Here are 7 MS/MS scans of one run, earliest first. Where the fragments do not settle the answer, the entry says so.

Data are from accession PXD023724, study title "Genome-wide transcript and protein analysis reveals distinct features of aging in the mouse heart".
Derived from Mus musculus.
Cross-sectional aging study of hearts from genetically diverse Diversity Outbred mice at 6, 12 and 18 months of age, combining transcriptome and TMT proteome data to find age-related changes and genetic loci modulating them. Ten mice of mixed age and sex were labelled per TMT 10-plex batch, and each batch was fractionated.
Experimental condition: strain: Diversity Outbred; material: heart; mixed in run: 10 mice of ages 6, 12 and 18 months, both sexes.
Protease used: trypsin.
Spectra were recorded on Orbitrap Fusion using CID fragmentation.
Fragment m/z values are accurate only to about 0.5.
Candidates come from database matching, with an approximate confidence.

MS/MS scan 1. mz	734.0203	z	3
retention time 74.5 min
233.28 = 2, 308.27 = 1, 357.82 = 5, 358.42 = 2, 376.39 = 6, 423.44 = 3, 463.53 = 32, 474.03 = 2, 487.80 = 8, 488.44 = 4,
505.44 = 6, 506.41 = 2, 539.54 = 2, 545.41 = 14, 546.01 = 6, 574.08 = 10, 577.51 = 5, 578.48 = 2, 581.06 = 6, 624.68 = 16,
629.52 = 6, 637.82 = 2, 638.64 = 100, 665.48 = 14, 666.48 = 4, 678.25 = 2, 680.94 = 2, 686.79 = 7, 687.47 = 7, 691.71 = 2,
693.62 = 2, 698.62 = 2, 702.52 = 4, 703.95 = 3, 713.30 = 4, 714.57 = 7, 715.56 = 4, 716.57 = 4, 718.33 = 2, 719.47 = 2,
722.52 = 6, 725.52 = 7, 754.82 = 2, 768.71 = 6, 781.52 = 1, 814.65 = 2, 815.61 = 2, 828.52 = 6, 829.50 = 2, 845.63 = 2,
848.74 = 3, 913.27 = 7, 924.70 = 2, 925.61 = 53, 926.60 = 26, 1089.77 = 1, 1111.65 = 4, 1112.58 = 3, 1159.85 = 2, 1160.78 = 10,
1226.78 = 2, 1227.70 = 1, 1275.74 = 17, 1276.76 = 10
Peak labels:
376.39  y1
505.44  y2
665.48  y3
828.52  y4
925.61  y5
463.53  y5^2
1111.65  y7
577.51  b3
714.57  b4
357.82  b4^2
423.44  b5^2
545.41  b7^2
574.08  b8^2
1275.74  b9
638.64  b9^2
768.71  b11^2
358.42  y1-18
506.41  y2 isotope
578.48  b3 isotope
666.48  y3 isotope
715.56  b4 isotope
829.50  y4 isotope
926.60  y5 isotope
1112.58  y7 isotope
1276.76  b9 isotope
Top candidate: (tmt)-SLFHMEDGEPYC(cam)EK(tmt)
ID confidence: 99%
Other candidates: none in contention
Mods: a TMT 6/10/11-plex tag on the N-terminus, carbamidomethylation on C12 and a TMT 6/10/11-plex tag on K14
Calculated mass: 2199.0382 Da
Mass error: +0.4 ppm
Protein match: LIM domain-binding protein 3 (Ldb3, Q9JKS4)

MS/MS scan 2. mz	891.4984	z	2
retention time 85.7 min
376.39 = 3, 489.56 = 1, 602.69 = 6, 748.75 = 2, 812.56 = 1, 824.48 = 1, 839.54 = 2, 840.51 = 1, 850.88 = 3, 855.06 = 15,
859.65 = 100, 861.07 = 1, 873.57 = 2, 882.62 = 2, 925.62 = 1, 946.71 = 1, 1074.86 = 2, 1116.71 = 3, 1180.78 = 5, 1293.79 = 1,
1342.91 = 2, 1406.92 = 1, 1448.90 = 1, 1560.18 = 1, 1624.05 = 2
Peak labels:
376.39  y1
489.56  y2
602.69  y3
1180.78  b8
1293.79  b9
1406.92  b10
882.62  parent-18^2
Top candidate: (tmt)-M(ox)SMLQTQDIIK(tmt)
ID confidence: 50%
Other candidates: (tmt)-MSM(ox)LQTQDIIK(tmt) [30%]
The site of the modification is ambiguous.
Protein match: Delta(3,5)-Delta(2,4)-dienoyl-CoA isomerase, mitochondrial (Ech1, O35459)

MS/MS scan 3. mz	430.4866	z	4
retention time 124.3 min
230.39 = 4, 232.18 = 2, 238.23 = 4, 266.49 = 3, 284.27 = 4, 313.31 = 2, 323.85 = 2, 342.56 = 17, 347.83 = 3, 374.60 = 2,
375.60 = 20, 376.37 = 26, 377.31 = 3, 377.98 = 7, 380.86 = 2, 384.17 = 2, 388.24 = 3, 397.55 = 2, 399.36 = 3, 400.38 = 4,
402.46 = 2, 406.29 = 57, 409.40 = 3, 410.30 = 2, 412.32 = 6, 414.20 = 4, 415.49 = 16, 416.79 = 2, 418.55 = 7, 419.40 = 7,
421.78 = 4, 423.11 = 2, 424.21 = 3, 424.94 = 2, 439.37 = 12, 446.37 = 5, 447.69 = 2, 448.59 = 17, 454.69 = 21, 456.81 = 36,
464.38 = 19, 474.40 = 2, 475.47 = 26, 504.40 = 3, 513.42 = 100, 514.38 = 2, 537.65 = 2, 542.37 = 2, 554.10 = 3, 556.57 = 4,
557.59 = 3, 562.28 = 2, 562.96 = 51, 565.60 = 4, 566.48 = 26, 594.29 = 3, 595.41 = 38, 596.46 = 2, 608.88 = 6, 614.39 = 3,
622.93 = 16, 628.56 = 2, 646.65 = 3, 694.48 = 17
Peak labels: -
Top candidate: no peptide assigned

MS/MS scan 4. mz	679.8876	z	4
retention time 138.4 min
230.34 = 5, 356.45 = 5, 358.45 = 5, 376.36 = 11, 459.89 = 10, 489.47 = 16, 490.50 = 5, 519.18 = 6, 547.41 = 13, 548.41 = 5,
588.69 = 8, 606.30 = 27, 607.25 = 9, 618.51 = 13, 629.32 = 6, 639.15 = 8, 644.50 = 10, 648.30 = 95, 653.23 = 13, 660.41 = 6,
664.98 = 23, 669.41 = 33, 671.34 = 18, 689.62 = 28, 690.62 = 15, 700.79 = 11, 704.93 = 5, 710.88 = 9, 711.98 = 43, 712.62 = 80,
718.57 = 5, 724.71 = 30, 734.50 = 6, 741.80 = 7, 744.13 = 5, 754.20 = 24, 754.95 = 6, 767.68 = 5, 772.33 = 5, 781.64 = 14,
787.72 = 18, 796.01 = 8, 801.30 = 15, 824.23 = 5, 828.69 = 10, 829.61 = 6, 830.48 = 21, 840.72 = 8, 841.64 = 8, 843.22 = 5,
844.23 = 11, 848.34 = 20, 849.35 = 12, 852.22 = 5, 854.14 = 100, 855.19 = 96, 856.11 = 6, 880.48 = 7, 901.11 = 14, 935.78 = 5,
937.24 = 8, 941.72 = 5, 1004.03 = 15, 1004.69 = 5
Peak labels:
376.36  y1
489.47  y2
588.69  y3
689.62  y4
648.30  y10^2
754.20  y12^2
700.79  y17^3
547.41  b3
618.51  b4
828.69  b6
941.72  b7
606.30  b9^2
711.98  b11^2
490.50  y2 isotope
548.41  b3 isotope
690.62  y4 isotope
829.61  b6 isotope
Top candidate: (tmt)-STEAPLIIRPDSGNPLDTVLK(tmt) with a sodium ion in place of a proton (+21.982 Da) (unlocalised)
ID confidence: 90%
Other candidates: none in contention
Protein match: Nicotinamide phosphoribosyltransferase (Nampt, Q99KQ4)

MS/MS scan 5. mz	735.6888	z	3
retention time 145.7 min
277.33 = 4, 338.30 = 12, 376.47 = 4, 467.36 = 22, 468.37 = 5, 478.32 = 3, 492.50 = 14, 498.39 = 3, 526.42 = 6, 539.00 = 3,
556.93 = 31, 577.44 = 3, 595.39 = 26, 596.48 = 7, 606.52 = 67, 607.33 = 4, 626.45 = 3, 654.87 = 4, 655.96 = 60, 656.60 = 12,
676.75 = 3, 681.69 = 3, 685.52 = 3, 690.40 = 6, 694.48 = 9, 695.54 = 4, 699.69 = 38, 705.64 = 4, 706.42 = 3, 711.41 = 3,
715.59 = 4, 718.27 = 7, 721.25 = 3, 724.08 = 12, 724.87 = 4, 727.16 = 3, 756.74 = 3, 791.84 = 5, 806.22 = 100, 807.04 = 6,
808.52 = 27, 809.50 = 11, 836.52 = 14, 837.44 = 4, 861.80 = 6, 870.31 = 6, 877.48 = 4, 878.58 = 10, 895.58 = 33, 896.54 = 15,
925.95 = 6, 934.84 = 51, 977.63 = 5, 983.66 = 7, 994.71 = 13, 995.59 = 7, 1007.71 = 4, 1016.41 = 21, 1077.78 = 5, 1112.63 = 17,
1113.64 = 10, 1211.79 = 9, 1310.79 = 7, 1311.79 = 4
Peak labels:
338.30  y2
467.36  y3
595.39  y4
694.48  y5
808.52  y6
895.58  y7
994.71  y8
685.52  y11^2
836.52  b5
983.66  b6
492.50  b6^2
1112.63  b7
556.93  b7^2
1211.79  b8
606.52  b8^2
1310.79  b9
655.96  b9^2
699.69  b10^2
806.22  b12^2
934.84  b14^2
1016.41  b15^2
577.44  y4-18
877.48  y7-18
878.58  y7-17
977.63  y8-17
468.37  y3 isotope
596.48  y4 isotope
695.54  y5 isotope
809.50  y6 isotope
837.44  b5 isotope
896.54  y7 isotope
995.59  y8 isotope
1113.64  b7 isotope
1311.79  b9 isotope
Top candidate: (tmt)-SMQEMFEVVSNVQEYR
ID confidence: 99%
Other candidates: none in contention
Mods: a TMT 6/10/11-plex tag on the N-terminus
Calculated mass: 2204.0445 Da
Mass error: +0.0 ppm
Protein match: Coenzyme Q-binding protein COQ10 homolog B, mitochondrial (Coq10a, E9Q3H6)

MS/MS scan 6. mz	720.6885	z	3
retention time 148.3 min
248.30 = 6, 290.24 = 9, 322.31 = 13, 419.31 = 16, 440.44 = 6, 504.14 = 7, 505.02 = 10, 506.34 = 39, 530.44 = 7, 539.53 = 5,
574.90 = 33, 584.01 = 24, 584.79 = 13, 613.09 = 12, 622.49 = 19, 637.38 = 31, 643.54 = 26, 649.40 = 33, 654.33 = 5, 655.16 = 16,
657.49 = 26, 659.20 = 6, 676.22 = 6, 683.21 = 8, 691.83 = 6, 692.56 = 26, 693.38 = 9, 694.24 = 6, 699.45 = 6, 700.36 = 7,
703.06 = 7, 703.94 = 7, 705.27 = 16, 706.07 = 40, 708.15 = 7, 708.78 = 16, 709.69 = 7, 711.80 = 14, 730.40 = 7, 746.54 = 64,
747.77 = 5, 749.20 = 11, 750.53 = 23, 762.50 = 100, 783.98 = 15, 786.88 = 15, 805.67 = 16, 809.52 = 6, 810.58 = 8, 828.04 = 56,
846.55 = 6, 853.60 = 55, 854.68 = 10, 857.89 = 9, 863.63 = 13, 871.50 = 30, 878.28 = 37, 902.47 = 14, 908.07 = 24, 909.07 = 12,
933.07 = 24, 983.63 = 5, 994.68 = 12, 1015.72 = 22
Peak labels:
290.24  y2
419.31  y3
506.34  y4
637.38  y5
750.53  y6
863.63  y7
994.68  y8
749.20  y14^2
805.67  y15^2
584.01  b10^2
649.40  b11^2
706.07  b12^2
762.50  b13^2
828.04  b14^2
871.50  b15^2
846.55  y7-17
539.53  b9-18^2
574.90  b10-18^2
Top candidate: (tmt)-SSFLTDGASAMLIMSEDR
ID confidence: 90%
Other candidates: none in contention
Mods: a TMT 6/10/11-plex tag on the N-terminus
Calculated mass: 2159.0441 Da
Mass error: -0.2 ppm
Protein match: Trifunctional enzyme subunit beta, mitochondrial (Hadhb, Q99JY0)

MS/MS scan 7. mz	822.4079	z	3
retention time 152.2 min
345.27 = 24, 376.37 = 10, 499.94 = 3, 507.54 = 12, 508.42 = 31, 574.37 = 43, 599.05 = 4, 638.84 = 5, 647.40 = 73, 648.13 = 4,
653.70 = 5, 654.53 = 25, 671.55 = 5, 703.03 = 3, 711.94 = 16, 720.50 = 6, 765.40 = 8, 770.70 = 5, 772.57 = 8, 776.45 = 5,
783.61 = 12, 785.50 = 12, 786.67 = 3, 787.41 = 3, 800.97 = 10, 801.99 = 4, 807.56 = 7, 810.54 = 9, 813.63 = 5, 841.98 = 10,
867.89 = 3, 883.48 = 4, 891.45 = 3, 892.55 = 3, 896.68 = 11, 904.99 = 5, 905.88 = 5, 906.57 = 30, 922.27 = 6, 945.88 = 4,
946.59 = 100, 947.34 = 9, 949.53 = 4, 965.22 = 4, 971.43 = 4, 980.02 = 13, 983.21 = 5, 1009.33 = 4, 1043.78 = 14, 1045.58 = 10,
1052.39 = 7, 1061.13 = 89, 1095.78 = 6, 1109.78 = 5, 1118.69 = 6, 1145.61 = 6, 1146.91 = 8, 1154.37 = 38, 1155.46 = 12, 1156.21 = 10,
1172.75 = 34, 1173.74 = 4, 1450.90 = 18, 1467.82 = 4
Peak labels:
376.37  y1
507.54  y2
654.53  y3
783.61  y4
896.68  y5
1043.78  y6
1172.75  y7
1450.90  y9
946.59  y13^2
1061.13  y15^2
345.27  b1
574.37  b3
787.41  b5
508.42  b7^2
647.40  b9^2
711.94  b10^2
785.50  b11^2
841.98  b12^2
906.57  b13^2
980.02  b14^2
1045.58  b15^2
703.03  b10-18^2
776.45  b11-18^2
1173.74  y7 isotope
Top candidate: (tmt)-N(deam)NDGRIDYDEFLEFMK(tmt)
ID confidence: 95%
Other candidates: (tmt)-NN(deam)DGRIDYDEFLEFMK(tmt) [5%]
The site of the modification is ambiguous.
Mods: a TMT 6/10/11-plex tag on the N-terminus, deamidation on N1 and a TMT 6/10/11-plex tag on K16
Calculated mass: 2464.1986 Da
Mass error: +1.3 ppm
Protein match: Troponin C, slow skeletal and cardiac muscles (Tnnc1, P19123)